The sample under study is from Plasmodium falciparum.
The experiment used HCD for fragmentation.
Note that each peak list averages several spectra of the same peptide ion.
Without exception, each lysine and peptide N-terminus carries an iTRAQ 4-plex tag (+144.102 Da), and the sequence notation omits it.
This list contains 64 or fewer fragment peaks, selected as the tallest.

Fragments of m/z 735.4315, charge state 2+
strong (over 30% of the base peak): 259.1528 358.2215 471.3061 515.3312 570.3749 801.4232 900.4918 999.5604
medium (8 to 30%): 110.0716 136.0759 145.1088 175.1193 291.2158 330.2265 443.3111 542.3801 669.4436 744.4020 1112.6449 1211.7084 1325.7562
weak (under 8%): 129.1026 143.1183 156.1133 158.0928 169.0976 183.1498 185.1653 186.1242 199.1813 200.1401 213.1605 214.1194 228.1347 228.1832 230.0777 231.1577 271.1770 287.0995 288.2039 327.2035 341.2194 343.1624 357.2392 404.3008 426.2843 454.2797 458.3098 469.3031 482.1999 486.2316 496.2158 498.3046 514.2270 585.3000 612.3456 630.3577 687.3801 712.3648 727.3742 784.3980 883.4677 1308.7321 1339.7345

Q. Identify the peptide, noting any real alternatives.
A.
- NVLVVGGGDGGIIR [0.99]

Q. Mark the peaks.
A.
* 145.1088 = whole tag
* 158.0928 = y1-NH3
* 175.1193 = y1
* 185.1653 = int VL-CO
* 213.1605 = int VL
* 214.1194 = int VGG
* 228.1347 = int GGI
* 230.0777 = int GGD
* 231.1577 = a1
* 259.1528 = b1
* 271.1770 = y2-NH3
* 287.0995 = int GGGD
* 288.2039 = y2
* 330.2265 = a2
* 341.2194 = int GGII
* 343.1624 = int DGGI
* 358.2215 = b2
* 443.3111 = a3
* 454.2797 = b3-NH3
* 458.3098 = y4
* 471.3061 = b3
* 498.3046 = y5-NH3
* 515.3312 = y5
* 542.3801 = a4
* 570.3749 = b4
* 612.3456 = y6-H2O
* 630.3577 = y6
* 669.4436 = b5
* 687.3801 = y7
* 727.3742 = y8-NH3
* 744.4020 = y8
* 784.3980 = y9-NH3
* 801.4232 = y9
* 883.4677 = y10-NH3
* 900.4918 = y10
* 999.5604 = y11
* 1112.6449 = y12
* 1211.7084 = y13

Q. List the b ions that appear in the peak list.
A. b1, b2, b3, b4 and b5.

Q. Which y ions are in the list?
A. y1, y2, y4, y5, y6, y7, y8, y9, y10, y11, y12 and y13.

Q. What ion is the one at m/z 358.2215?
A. At m/z 358.2215: b2, corresponding to the first 2 residues (NV), charge 1+.